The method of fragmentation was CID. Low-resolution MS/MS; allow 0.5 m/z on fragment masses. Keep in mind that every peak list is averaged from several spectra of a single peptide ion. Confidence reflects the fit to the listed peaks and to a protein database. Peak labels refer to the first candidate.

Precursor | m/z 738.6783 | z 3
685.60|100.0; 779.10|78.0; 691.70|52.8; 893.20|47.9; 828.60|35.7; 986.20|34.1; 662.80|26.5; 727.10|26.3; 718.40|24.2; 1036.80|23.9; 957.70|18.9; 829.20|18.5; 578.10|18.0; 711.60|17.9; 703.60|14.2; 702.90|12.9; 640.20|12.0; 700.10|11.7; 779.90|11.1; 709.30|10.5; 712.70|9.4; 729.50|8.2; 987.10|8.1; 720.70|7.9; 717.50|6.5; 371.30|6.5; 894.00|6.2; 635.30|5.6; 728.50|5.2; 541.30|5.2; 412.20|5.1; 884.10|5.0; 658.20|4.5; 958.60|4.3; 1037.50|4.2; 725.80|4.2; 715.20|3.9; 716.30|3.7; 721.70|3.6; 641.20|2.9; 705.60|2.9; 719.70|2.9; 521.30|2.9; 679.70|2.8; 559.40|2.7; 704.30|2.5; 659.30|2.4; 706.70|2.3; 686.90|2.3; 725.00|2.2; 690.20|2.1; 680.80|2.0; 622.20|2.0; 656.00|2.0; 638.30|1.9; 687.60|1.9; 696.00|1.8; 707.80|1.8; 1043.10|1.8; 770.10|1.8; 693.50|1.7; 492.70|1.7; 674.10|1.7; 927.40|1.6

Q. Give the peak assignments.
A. 371.30 -> y5++ | 578.10 -> y10++ | 700.10 -> y12++ | 779.10 -> y14++ | 828.60 -> y15++ | 893.20 -> y16++ | 957.70 -> y17++ | 986.20 -> y18++ | 1036.80 -> y19++ | 691.70 -> y19+++ | 559.40 -> b6 | 658.20 -> b7 | 412.20 -> b5-H2O | 541.30 -> b6-H2O | 640.20 -> b7-H2O | 641.20 -> b7-H2O 13C | 659.30 -> b7 13C

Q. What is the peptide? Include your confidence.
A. AATGEEVSAEDLGGADLHC(cam)RR
Conf.: 0.99

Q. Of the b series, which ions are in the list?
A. b6 and b7.

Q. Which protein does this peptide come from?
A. Methylcrotonoyl-CoA carboxylase beta chain, mitochondrial (Mccc2, Q5XIT9), residues 249 to 269.